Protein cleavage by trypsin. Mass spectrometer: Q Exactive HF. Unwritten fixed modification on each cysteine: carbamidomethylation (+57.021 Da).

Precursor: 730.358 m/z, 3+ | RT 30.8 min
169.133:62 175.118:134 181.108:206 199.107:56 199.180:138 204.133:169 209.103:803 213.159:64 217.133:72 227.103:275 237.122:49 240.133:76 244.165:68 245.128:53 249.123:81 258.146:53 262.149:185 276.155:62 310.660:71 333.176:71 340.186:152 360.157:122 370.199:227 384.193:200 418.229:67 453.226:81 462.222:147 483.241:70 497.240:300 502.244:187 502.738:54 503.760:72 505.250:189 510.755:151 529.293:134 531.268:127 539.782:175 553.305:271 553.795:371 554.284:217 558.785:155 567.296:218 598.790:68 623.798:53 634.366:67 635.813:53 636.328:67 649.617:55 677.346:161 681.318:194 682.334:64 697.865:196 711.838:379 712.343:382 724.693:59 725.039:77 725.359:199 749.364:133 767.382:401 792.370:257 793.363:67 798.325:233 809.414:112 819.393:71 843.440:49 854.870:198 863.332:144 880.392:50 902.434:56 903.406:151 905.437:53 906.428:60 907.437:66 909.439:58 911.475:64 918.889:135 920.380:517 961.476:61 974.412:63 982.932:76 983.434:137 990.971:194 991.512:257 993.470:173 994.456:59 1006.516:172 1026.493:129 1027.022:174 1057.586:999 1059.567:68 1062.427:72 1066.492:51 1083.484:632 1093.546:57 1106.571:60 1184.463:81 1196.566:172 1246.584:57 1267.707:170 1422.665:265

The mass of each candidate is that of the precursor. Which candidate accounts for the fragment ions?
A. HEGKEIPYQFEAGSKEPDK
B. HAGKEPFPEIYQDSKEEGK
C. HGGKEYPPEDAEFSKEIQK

Best fit: B
Ion types: b and y; matched: 1 for A, 19 for B and 2 for C.

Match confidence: 99%
Ion assignments: {"a(2)": 181.108, "y(2)": 204.133, "b(2)": 209.103, "b(6)^2+": 310.660, "y(3)": 333.176, "internal-PEI": 340.186, "b(7)^2+": 384.193, "y(4)": 462.222, "b(9)^2+": 497.240, "b(5)-H2O": 505.250, "y(10)^2+": 598.790, "y(6)": 677.346, "y(12)^2+": 711.838, "y(12)^2+ M+1": 712.343, "b(7)-H2O": 749.364, "b(7)": 767.382, "y(7)": 792.370, "y(8)-NH3": 903.406, "y(17)^2+": 990.971, "b(9)": 993.470, "y(18)^2+": 1026.493, "y(9)": 1083.484, "b(10)": 1106.571, "y(10)": 1196.566, "y(12)": 1422.665}
Likely also present: HAETLEKNPLPTKEAIAAEK (3+), giving y(2) 276.155, y(4) 418.229, b(6) 681.318, b(7) 809.414, y(10) 1057.586